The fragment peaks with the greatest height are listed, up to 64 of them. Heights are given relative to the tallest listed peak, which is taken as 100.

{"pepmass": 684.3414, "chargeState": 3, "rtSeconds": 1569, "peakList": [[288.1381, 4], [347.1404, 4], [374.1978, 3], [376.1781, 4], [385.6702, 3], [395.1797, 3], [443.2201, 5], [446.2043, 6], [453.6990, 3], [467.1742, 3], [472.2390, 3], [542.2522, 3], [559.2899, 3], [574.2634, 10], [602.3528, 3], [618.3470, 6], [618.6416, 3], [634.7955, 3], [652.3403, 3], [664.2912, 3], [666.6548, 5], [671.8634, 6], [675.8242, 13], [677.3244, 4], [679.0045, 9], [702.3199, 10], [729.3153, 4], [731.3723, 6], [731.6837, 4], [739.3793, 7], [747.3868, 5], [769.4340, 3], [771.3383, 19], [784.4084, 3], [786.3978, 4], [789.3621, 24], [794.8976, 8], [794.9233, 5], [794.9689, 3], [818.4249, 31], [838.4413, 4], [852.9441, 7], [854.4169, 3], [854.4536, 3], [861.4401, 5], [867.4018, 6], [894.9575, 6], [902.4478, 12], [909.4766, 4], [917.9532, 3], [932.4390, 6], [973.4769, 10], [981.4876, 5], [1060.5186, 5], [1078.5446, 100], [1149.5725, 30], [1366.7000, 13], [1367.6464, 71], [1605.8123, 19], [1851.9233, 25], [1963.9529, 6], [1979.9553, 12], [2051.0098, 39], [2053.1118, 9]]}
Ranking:
1) AQM[Oxidation]VQQSLAPYAEDLKDK (prob. 0.99)
Calculated monoisotopic mass: 2050.0041 Da; Matched intensity: 63%; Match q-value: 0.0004
Interpreted peaks:
y(9) 1078.5446
prec 2051.0098
y(7) 818.4249
y(10) 1149.5725
y(16) 1851.9233
b(7) 789.3621
y(14) 1605.8123
b(7)-H2O 771.3383
b(8) 902.4478
y(17) 1979.9553
b(9) 973.4769
b(6) 702.3199
b(5) 574.2634
y(14)-NH3++ 794.8976
y(15)++ 852.9441
y(13)++ 739.3793
y(5) 618.3470
b(4) 446.2043
y(6) 747.3868
y(9)-H2O 1060.5186
y(8) 981.4876
b(9)-CH4SO 909.4766
b(8)-CH4SO 838.4413
b(3) 347.1404
y(6)++ 374.1978
y(16)-NH3++ 917.9532
internal DLKD 472.2390

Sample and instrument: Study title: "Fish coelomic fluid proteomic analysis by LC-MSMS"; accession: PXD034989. Digestion was done with trypsin. Instrument: timsTOF Pro.